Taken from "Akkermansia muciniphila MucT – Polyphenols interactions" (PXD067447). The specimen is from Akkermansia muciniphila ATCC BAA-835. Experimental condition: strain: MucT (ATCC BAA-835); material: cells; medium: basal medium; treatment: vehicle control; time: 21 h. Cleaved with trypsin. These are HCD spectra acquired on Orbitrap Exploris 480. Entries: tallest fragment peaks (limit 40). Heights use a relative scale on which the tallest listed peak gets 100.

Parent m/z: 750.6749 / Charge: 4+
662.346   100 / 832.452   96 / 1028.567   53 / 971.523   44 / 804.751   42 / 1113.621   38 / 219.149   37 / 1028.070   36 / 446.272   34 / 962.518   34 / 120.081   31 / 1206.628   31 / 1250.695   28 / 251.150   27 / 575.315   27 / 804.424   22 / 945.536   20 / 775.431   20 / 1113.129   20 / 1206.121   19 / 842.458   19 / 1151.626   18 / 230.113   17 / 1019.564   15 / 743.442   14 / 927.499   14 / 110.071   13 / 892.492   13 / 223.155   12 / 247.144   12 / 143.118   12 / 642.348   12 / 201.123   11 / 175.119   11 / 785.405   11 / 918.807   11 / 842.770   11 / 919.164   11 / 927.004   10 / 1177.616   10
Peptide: EVVVLHDVKGLNHTEISALLGISEGTLR
Confidence: 90%
Also possible: nothing close
Mods: none | Chemical formula: C132H223N37O42 | Share of listed intensity explained: 53% | Bond coverage: 9 of 27 | Protein match: RNA polymerase, sigma-24 subunit, ECF subfamily (Amuc_0459, B2UNI5) | Protein positions: 153-180 | Organism: Akkermansia muciniphila | Observed mass: 2998.670 Da | Order not shown by the fragments: E1-I16, S17-A18, G25-L27
Peak labels: 110.071: imm. H; 175.119: y1; 201.123: a2; 223.155: internal LH-CO; 251.150: internal LH; 446.272: y4; 575.315: y5; 662.346: y6; 775.431: y7; 832.452: y8; 892.492: b16 2+; 927.004: b17-H2O 2+; 927.499: b17-NH3 2+; 945.536: y9; 971.523: b18 2+; 1028.070: b19 2+; 1028.567: b19 2+ isotope